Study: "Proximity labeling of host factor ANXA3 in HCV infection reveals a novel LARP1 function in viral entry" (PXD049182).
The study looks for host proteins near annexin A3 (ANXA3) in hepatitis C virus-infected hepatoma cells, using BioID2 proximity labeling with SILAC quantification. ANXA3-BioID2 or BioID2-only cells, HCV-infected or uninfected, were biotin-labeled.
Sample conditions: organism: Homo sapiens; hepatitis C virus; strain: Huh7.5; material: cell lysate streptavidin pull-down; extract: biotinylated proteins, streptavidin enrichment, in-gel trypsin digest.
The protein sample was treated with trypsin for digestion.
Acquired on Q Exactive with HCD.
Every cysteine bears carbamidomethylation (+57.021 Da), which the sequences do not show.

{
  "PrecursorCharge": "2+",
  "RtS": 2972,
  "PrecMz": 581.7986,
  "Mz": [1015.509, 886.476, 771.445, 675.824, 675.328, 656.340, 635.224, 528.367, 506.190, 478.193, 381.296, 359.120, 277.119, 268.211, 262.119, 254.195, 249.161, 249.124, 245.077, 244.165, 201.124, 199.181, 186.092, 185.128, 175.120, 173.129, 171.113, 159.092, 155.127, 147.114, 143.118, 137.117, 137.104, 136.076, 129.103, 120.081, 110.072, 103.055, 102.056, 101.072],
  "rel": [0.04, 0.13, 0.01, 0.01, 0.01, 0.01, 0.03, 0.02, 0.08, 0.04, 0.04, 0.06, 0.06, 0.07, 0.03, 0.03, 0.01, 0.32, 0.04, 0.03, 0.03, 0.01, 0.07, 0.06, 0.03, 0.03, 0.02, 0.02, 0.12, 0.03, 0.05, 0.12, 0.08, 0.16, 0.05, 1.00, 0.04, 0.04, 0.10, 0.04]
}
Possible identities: {"FEDENFILK[+8.0142]": "confident, 99%"}
Modified residues: a heavy SILAC label on K9
Molecular formula: C48[13C]6H79N9[15N]2O17
Bond coverage: 6 of 8
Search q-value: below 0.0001
Source protein: Peptidyl-prolyl cis-trans isomerase A (PPIA, P62937)
Neutral mass: 1161.583 Da
What each peak is: immonium E at 102.056, immonium F at 120.081, y1-18 at 137.117, y1 at 155.127, int(ED) at 245.077, a2 at 249.124, int(NF) at 262.119, y2 at 268.211, b2 at 277.119, int(DEN) at 359.120, y3 at 381.296, int(DENF) at 506.190, y4 at 528.367, y6 at 771.445, y7 at 886.476